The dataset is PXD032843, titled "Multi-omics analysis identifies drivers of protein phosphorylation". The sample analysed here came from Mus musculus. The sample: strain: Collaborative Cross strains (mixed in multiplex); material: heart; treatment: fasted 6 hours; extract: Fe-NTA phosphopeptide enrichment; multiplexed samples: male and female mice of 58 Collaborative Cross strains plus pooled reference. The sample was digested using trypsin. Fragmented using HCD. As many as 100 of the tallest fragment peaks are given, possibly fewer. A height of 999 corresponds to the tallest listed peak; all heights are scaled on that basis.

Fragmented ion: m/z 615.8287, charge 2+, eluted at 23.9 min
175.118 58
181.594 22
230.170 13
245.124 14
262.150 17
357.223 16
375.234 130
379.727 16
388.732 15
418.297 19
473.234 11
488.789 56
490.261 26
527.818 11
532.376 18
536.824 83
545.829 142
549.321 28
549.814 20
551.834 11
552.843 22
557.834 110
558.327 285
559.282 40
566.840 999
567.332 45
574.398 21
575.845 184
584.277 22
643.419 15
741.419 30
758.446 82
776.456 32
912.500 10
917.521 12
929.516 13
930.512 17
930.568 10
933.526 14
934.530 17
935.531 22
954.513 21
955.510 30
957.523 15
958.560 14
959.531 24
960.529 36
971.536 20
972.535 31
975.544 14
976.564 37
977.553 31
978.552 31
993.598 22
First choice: [TMTpro]-LRS[Phospho]DLSR (99%)
Modified residues: a TMTpro tag on the N-terminus and phosphorylation on S3
Formula: C42[13C]7H89N14[15N]2O18P
Mass error: -2.1 ppm
Share of listed intensity explained: 48%
Bond coverage: 6 of 6
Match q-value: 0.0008
Order not shown by the fragments: none
Identified fragments:
| m/z | ion |
|---|---|
| 175.118 | y1 |
| 262.150 | y2 |
| 375.234 | y3 |
| 490.261 | y4 |
| 418.297 | b1 |
| 574.398 | b2 |
| 245.124 | y2-NH3 |
| 357.223 | y3-H2O |
| 473.234 | y4-NH3 |
| 559.282 | y5-H3PO4 |
| 643.419 | b3-H3PO4 |
| 758.446 | b4-H3PO4 |
| 379.727 | b4-H3PO4++ |
| 958.560 | b6-H3PO4 |
| 566.840 | parent-H3PO4++ |